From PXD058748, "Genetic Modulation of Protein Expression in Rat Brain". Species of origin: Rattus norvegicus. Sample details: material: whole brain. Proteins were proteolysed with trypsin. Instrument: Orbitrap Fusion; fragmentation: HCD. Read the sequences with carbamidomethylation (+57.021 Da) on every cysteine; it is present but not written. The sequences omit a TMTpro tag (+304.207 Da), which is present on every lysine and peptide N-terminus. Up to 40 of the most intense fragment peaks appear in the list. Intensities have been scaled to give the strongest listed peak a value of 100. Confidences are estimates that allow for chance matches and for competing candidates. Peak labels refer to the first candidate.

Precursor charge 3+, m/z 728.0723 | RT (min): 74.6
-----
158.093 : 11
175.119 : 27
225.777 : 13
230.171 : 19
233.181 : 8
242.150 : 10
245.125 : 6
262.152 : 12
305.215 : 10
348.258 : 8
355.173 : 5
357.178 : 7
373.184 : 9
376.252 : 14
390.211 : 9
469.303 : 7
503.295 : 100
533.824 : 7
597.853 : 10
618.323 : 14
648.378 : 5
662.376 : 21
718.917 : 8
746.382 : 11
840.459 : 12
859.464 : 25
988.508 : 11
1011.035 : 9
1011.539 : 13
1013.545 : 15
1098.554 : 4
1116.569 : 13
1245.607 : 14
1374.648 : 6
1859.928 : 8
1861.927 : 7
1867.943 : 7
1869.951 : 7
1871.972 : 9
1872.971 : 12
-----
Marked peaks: y1 at 175.119 | y2 at 262.152 | y3 at 390.211 | y4 at 503.295 | y5 at 618.323 | y6 at 746.382 | y7 at 859.464 | y8 at 988.508 | y9 at 1116.569 | y10 at 1245.607 | y11 at 1374.648 | b1 at 376.252 | b3^2 at 469.303 | b4^2 at 533.824 | b5^2 at 597.853 | b6^2 at 662.376 | b7^2 at 718.917 | b9^2 at 840.459 | y1-17 at 158.093 | y2-17 at 245.125 | y3-17 at 373.184 | y9-18 at 1098.554 | a1 at 348.258 | internal-LQ at 242.150 | internal-LQD at 357.178 | whole tag at 305.215
Candidate: AKEEQELQDIQSR - near certain
PTMs: only the fixed ones; Formula: C80[13C]14H158N22[15N]4O32; Calculated mass: 2181.1887 Da; Precursor mass error: +2.9 ppm; Share of listed intensity explained: 74%; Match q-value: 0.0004; Precursor neutral mass: 2181.195 Da; Stretches of unproven order: none